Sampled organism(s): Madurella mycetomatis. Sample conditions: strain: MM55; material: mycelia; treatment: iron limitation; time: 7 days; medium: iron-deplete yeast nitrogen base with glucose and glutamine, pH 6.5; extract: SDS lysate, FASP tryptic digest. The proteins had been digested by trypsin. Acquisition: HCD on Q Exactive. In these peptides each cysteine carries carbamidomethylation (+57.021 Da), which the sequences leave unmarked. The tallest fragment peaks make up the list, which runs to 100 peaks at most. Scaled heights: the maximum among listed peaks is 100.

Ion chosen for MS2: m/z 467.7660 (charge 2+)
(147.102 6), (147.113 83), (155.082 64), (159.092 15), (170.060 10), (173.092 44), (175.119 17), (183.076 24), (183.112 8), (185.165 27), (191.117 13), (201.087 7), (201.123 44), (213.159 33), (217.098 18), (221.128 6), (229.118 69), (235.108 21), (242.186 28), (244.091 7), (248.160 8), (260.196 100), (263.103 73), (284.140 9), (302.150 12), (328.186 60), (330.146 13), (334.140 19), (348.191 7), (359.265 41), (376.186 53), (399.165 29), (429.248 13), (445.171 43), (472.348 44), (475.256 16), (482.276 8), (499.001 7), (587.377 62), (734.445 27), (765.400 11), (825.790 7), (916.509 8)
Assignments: y1 +K = 147.11, y2 +L = 260.20, y3 +V = 359.27, y4 +L = 472.35, y5 +D = 587.38, y6 +F = 734.45, b2 +EA = 201.09, y2-H2O = 242.19, b2-H2O = 183.08, b3-H2O = 330.15, b4-H2O = 445.17, a2 = 173.09, int LV-CO = 185.17, int DL-CO = 201.12, int LV = 213.16, int DL = 229.12, int FD-CO = 235.11, int FD = 263.10, int DLV = 328.19, int AFD = 334.14, int FDL = 376.19, int FDLV = 475.26
Proposed peptides:
#1 EAFDLVLK | near certain, 99%
Mods: none
Share of listed intensity explained: 77%
Protein match: GCS light chain (MMYC01_206353, A0A175W0R8)
Protein positions: 133-140
Species: Madurella mycetomatis
Observed mass: 933.517 Da